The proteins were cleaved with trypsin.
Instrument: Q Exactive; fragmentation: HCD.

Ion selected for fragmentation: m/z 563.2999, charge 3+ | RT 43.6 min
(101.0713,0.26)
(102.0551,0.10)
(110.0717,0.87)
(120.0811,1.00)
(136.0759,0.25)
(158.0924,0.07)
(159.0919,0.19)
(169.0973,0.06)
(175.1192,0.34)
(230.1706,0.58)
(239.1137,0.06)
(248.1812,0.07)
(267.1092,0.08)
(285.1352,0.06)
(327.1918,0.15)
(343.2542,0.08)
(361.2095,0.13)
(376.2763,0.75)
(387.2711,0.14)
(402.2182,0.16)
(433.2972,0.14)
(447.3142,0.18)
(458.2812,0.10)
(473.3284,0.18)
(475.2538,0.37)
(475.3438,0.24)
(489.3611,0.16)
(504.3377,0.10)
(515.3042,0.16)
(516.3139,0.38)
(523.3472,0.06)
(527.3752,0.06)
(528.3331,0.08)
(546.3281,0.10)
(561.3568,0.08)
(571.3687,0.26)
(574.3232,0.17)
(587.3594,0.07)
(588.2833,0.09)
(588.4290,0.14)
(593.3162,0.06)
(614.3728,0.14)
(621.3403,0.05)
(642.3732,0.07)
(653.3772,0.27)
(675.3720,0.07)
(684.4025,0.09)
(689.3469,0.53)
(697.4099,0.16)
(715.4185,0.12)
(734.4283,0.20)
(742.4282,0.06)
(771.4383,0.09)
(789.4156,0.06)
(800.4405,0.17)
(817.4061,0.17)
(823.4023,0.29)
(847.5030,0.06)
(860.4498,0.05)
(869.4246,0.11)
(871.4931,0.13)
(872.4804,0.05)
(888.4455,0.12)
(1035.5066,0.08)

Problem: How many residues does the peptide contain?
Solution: Residue count: 12.

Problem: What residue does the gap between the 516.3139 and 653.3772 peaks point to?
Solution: That is a gap of 137.0633, so it matches histidine (H) (residue mass 137.0589).

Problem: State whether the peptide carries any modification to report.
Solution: Yes, this peptide carries a TMT 6/10/11-plex tag on the N-terminus.

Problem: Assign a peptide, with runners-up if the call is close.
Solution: (tmt)-MNVDQAFHELVR
ID confidence: secure
Close rivals: none in contention

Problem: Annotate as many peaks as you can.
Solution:
120.0811: immonium F
110.0717: immonium H
230.1706: intact tag
689.3469: b4
516.3139: y4
475.2538: b2
175.1192: y1
653.3772: y5
101.0713: immonium Q
574.3232: b3
817.4061: b5
800.4405: y6
327.1918: y5^2+
387.2711: y3
361.2095: b1
888.4455: b6
546.3281: a3
102.0551: immonium E
267.1092: int(HE)
1035.5066: b7
158.0924: y1-NH3
285.1352: int(FH)
239.1137: int(HE-CO)
789.4156: a5
860.4498: a6

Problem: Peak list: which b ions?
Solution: b1, b2, b3, b4, b5, b6 and b7.